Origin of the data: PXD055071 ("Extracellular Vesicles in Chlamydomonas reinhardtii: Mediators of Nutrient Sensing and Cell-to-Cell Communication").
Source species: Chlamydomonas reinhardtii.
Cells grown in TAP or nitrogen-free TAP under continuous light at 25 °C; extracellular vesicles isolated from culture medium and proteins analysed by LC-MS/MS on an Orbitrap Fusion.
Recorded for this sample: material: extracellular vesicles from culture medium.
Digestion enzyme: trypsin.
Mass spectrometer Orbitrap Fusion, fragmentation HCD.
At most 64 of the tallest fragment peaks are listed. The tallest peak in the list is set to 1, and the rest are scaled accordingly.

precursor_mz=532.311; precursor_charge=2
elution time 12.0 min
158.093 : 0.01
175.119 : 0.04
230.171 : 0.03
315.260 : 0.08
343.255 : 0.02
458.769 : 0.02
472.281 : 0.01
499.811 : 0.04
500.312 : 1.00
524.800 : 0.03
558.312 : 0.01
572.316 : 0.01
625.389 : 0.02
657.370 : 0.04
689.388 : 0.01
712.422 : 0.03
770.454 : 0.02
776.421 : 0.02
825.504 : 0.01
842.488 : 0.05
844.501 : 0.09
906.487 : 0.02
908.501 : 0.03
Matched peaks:
ion	m/z
parent-CH4SO++	500.312
a1	315.260
y1	175.119
y6-CH4SO	657.370
b5-CH4SO	712.422
intact tag	230.171
b1	343.255
b4-CH4SO	625.389
b5	776.421
b6-CH4SO	825.504
b2-H2O	472.281
y1-NH3	158.093
b4	689.388
Proposed sequence: [TMT6plex]-IM[Oxidation]AQSLR (0.90)
Chemical formula: C42[13C]4H83N12[15N]O13S
Theoretical neutral mass: 1062.6059 Da
Protein: Pherophorin domain-containing protein (CHLRE_24g755997v5, A0A2K3CN56)
Protein positions: 416-422
Species: Chlamydomonas reinhardtii
Residues whose order the peaks leave open: M2-Q4